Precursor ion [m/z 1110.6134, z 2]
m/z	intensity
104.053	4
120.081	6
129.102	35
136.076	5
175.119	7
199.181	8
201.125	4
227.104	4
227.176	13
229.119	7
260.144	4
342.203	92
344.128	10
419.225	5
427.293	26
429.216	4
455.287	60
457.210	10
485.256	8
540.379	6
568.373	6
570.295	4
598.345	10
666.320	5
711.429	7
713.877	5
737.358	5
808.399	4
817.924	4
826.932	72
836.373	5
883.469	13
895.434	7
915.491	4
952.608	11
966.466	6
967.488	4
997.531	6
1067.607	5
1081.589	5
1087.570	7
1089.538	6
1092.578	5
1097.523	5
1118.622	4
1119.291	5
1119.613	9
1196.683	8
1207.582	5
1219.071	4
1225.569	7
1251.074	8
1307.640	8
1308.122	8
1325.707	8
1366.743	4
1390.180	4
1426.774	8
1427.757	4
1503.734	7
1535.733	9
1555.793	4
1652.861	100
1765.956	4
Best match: IIDLLPETEEDLKIIFYR, almost certain
PTMs: none; Formula: C104H166N22O31; Calculated monoisotopic mass: 2219.2089 Da; Mass error: +1.5 ppm; Matched intensity: 69%; Bond coverage: 14 of 17; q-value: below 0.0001; Measured neutral mass: 2219.212 Da; Order taken from the database: L12-K13, F16-Y17
Matched peaks: imm. F at 120.081, imm. Y at 136.076, y1 at 175.119, a2 at 199.181, ID-CO internal at 201.125, PE internal at 227.104, b2 at 227.176, ID internal at 229.119, b3 at 342.203, a4 at 427.293, b4 at 455.287, y3 at 485.256, a5 at 540.379, b5 at 568.373, y4 at 598.345, y5 at 711.429, y11++ at 713.877, y13-H2O++ at 817.924, y13++ at 826.932, y14++ at 883.469, y7 at 952.608, y16++ at 997.531, y8 at 1067.607, y9 at 1196.683, y10 at 1325.707, y11 at 1426.774, y12 at 1555.793, y13 at 1652.861, y14 at 1765.956

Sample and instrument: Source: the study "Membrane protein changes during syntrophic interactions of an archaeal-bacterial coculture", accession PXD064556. The study's record names Nitratidesulfovibrio vulgaris str. Hildenborough and Methanococcus maripaludis S2. The sample: treatment: monoculture; material: whole cells; medium: CCMA medium, anaerobic, 37 °C; time: stationary phase. The protein sample was treated with trypsin for digestion. The fragmentation method was HCD, and the measurements were made on Orbitrap Exploris 480.